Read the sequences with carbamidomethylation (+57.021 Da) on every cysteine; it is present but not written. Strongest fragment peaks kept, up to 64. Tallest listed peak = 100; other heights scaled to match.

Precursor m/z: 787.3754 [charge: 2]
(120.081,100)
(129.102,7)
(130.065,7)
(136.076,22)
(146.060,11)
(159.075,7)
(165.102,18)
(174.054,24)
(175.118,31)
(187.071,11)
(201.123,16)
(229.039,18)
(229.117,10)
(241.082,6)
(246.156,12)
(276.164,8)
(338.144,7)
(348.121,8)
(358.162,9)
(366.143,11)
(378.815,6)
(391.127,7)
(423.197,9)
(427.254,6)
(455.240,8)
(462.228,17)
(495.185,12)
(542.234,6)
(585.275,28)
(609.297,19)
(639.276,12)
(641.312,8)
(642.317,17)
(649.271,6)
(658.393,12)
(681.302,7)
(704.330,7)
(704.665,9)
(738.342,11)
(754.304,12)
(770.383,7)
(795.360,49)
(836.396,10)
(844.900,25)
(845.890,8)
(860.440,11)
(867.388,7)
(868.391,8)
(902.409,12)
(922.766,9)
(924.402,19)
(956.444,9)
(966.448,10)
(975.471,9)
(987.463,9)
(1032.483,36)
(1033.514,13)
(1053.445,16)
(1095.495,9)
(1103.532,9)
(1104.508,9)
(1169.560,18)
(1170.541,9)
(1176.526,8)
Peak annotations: immonium F at 120.081, y1 at 175.118, y6 at 642.317, a2 at 201.123, b2 at 229.117, y9 at 956.444, b3 at 358.162, y10 at 1103.532, y2 at 276.164, y7 at 770.383
Peptide: DLELFGEQPPGDTR
Assignment confidence: 0.99
Elemental formula: C68H104N18O25; Explained intensity: 24%; Cleavages seen: 8 of 13; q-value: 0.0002; From protein: STE20-related kinase adapter protein alpha (STRADA, Q7RTN6); Protein's organism: Homo sapiens; Neutral mass: 1572.736 Da

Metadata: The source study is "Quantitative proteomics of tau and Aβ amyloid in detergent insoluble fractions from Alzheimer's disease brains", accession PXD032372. Taxon: Homo sapiens. Recorded for this sample: material: frontal cortex; clinical group: Alzheimer's disease. The protease here was trypsin. The measurements used Orbitrap Eclipse as the mass spectrometer and HCD for fragmentation.